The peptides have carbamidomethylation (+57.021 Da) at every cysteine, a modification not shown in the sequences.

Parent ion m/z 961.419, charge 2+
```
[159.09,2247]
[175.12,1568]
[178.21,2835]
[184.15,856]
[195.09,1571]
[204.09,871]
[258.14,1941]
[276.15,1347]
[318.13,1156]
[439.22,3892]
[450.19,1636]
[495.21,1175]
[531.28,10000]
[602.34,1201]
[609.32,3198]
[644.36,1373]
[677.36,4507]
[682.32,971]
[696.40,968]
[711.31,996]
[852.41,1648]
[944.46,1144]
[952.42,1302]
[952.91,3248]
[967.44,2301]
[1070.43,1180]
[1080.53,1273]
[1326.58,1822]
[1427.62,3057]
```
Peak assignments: 276.15 (y2); 439.22 (y3); 609.32 (y5); 852.41 (y7); 967.44 (y8); 1080.53 (y9); 1326.58 (y11); 1427.62 (y12); 495.21 (b4); 1070.43 (b9); 258.14 (y2-H2O); 952.42 (precursor-H2O^2+); 952.91 (precursor-NH3^2+); 195.09 (GH internal); 159.09 (imm(W))
Ranked matches:
#1 WNGHTDMIDQDGLYEK 0.99
Formula: C83H120N22O29S
Calculated mass: 1920.8312 Da
Taxon: Homo sapiens
Residues whose order the peaks leave open: W1-H4, D6-M7, Q10-D11, G12-L13, E15-K16

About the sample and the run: Sampled organism(s): Homo sapiens. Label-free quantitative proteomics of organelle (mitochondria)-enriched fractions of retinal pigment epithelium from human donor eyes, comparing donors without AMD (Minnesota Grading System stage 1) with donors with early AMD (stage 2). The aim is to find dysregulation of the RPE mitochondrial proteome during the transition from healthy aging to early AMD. Conditions of this sample: material: retinal pigment epithelium, organelle-enriched fraction; clinical group: early AMD (Minnesota Grading System stage 2). Digestion protease: trypsin. These spectra were measured on Orbitrap Fusion Lumos.